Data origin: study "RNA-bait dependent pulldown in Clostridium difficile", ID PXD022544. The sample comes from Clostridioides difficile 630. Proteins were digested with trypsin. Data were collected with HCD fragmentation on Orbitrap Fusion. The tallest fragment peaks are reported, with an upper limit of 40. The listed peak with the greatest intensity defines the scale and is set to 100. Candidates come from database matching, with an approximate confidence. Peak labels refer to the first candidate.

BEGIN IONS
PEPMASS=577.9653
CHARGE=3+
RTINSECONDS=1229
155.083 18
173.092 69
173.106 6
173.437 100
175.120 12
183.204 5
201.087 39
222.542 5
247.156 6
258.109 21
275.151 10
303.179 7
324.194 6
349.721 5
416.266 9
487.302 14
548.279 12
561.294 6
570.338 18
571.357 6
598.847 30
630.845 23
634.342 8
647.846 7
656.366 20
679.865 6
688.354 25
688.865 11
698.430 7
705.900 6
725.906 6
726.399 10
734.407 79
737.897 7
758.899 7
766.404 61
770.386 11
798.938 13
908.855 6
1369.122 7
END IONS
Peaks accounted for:
175.120  y1
303.179  y2
416.266  y3
487.302  y4
634.342  y5
630.845  y10²⁺
688.354  y11²⁺
737.897  y12²⁺
766.404  y13²⁺
201.087  b2
258.109  b3
570.338  y5-CH4SO
698.430  y6-CH4SO
598.847  y10-CH4SO²⁺
656.366  y11-CH4SO²⁺
705.900  y12-CH4SO²⁺
734.407  y13-CH4SO²⁺
770.386  b14-H2O²⁺
173.092  a2
Interpretation: AEGVDLRNDKM(ox)ALQR [high]
Modified residues: oxidation on M11
Share of listed intensity explained: 64%
Bond coverage: 9 of 14
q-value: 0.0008
Protein match: Chaperone protein DnaK (dnaK, Q182E8)
Position in protein: 219-233
Species: Clostridioides difficile
Order not fixed by the main ion series: A1-E2, L6-K10